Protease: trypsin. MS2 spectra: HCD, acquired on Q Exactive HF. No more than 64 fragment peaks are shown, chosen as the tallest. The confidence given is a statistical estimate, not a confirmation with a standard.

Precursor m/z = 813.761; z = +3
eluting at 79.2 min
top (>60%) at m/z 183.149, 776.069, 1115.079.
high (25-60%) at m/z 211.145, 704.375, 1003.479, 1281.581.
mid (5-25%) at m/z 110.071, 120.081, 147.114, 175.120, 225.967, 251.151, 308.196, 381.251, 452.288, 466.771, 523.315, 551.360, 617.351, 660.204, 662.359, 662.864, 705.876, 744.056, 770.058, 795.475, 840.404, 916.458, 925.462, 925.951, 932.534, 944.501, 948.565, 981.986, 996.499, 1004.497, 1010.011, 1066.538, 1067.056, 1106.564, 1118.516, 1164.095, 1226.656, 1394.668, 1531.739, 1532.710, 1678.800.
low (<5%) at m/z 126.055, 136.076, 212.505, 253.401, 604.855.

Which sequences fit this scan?
LPPLGLAVFHLYDSPDSPMTLR, probability 99%

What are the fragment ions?
175.120: y1 +R | 617.351: y5 | 704.375: y6 +S | 916.458: y8 +PD | 1003.479: y9 +S | 1118.516: y10 +D | 1281.581: y11 +Y | 1394.668: y12 +L | 1531.739: y13 +H | 1678.800: y14 +F | 1010.011: y18^2+ | 1066.538: y19^2+ +L | 1115.079: y20^2+ +P | 776.069: y21^3+ +P | 211.145: b2 +LP | 308.196: b3 +P | 523.315: b10^2+ | 1106.564: y20-NH3^2+ | 183.149: a2 | 251.151: HL internal | 381.251: PLGL internal | 452.288: PLGLA internal | 551.360: PLGLAV internal | 110.071: Imm-H | 120.081: Imm-F | 136.076: Imm-Y